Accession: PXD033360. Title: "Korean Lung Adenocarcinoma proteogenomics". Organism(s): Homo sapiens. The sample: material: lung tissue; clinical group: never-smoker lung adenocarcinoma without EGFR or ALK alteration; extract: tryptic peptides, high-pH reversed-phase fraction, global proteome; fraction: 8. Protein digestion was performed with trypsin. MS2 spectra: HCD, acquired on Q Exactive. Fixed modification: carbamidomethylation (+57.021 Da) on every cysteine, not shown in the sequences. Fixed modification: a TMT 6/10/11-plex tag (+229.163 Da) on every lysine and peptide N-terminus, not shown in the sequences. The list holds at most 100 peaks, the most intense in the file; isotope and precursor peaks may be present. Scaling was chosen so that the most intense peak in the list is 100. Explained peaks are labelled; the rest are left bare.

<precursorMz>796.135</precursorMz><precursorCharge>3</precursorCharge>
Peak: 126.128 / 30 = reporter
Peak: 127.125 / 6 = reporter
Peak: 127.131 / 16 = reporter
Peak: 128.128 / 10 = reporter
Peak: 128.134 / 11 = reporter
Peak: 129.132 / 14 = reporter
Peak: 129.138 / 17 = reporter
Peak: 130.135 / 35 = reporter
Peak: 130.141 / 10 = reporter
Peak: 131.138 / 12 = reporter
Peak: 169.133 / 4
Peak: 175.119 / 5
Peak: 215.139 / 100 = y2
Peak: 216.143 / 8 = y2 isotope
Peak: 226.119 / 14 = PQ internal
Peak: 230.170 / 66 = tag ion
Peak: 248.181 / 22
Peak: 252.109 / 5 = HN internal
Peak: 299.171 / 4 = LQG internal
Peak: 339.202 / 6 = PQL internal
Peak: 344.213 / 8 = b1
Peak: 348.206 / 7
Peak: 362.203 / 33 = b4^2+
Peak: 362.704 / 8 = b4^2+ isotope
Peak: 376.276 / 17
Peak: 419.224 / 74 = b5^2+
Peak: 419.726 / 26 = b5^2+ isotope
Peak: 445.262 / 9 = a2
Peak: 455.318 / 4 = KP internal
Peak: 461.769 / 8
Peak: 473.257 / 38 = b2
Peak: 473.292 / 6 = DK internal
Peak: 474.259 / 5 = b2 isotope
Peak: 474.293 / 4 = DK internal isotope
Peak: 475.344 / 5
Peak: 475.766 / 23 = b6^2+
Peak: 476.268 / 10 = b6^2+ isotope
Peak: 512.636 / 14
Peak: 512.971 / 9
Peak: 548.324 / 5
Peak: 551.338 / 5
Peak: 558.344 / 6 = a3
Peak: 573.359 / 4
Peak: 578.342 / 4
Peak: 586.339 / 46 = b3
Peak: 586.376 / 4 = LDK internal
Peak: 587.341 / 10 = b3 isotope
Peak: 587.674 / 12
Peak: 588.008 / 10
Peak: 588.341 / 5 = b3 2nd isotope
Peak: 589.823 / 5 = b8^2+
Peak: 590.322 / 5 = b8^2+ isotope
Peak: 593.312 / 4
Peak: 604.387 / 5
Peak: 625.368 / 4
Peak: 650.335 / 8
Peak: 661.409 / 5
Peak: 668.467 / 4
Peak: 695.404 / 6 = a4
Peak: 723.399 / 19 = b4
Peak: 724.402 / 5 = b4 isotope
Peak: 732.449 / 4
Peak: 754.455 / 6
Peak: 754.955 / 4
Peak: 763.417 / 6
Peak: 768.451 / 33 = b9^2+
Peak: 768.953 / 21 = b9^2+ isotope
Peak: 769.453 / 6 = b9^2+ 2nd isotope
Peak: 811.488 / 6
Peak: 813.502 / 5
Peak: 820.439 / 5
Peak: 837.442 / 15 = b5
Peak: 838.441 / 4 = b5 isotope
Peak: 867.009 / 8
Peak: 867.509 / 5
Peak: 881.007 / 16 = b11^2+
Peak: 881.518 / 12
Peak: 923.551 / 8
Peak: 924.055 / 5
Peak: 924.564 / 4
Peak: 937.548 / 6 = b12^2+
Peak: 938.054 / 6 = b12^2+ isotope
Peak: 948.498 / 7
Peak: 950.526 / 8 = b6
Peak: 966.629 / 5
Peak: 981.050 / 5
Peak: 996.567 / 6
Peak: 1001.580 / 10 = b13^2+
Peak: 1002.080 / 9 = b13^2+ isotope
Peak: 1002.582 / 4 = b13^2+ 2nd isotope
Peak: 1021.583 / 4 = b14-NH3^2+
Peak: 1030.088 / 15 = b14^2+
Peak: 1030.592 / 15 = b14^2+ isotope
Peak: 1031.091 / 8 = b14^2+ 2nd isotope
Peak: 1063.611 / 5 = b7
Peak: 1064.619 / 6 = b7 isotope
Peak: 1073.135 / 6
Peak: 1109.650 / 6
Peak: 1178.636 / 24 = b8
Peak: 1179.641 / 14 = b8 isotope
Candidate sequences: {"NELHNLLDKPQLQGIPV": "99%"}
PTMs: only the fixed ones
Elemental formula: C102[13C]8H182N26[15N]2O30
Calculated mass: 2385.3786 Da
Measured neutral mass: 2385.383 Da
Cleavage: one end was not made by the enzyme
Order not shown by the fragments: P10-Q11, P16-V17